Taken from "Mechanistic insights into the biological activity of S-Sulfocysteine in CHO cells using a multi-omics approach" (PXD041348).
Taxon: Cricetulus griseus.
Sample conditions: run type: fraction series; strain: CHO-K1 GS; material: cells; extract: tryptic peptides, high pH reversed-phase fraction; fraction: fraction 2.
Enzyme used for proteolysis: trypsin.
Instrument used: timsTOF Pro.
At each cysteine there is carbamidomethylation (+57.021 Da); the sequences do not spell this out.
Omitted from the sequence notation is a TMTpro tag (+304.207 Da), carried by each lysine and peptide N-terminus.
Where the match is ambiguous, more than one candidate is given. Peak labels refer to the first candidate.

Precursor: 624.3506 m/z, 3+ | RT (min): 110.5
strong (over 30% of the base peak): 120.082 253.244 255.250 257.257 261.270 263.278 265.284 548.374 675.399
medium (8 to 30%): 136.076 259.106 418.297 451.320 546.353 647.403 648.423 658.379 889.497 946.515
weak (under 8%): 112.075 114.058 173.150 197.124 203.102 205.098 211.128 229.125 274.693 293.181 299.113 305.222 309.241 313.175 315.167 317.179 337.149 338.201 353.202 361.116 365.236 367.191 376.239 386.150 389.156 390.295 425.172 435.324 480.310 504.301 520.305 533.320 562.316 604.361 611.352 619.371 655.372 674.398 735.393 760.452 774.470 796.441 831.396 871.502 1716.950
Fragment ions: 451.32 = y1 +K, 548.37 = y2 +P, 274.69 = y2^2, 418.30 = b1 +L, 546.35 = b2 +Q, 675.40 = b3 +E, 774.47 = b4 +V, 889.50 = b5 +D, 946.52 = b6 +G, 760.45 = y4-18, 658.38 = b3-17, 647.40 = a3, 120.08 = immonium F
Plausible peptides:
- LQEVDGFETPK	0.99
PTMs: only the fixed ones; Calculated monoisotopic mass: 1870.0333 Da; Explained intensity: 32%; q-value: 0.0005; Taxon: Cricetulus griseus; Measured neutral mass: 1870.030 Da; Stretches of unproven order: F7-T9